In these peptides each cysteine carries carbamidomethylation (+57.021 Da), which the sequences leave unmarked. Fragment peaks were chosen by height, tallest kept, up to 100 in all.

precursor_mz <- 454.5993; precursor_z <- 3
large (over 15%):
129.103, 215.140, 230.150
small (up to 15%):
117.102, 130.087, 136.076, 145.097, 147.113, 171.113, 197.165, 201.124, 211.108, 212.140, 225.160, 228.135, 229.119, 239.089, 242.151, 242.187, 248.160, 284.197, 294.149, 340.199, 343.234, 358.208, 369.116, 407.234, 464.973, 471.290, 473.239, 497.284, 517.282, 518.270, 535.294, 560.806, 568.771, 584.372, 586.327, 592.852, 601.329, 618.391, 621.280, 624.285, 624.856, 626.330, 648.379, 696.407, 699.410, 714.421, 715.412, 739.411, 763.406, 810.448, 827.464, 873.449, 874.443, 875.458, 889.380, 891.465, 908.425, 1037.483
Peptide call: IKTKQDIQIM(ox)K, 99%
PTMs: oxidation on M10; Formula: C59H108N16O18S; Theoretical neutral mass: 1360.7748 Da; Precursor mass error: +0.9 ppm; Protein's organism: Homo sapiens
Identified fragments: 129.103 y1-H2O, 130.087 y1-NH3, 147.113 y1, 225.160 b2-NH3, 230.150 y2-CH4SO, 242.187 b2, 294.149 y2, 340.199 internal TKQ-H2O, 343.234 b3, 358.208 internal TKQ, 407.234 y3, 473.239 internal TKQD, 517.282 y4-H2O, 518.270 y4-NH3, 535.294 y4, 560.806 y9^2, 624.856 y10^2, 648.379 y5, 696.407 b6-H2O, 699.410 y6-CH4SO, 714.421 b6, 763.406 y6, 827.464 y7-CH4SO, 873.449 y7-H2O, 874.443 y7-NH3, 891.465 y7

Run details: The origin of the sample is Homo sapiens. Digested with trypsin. How were the ions fragmented? By HCD.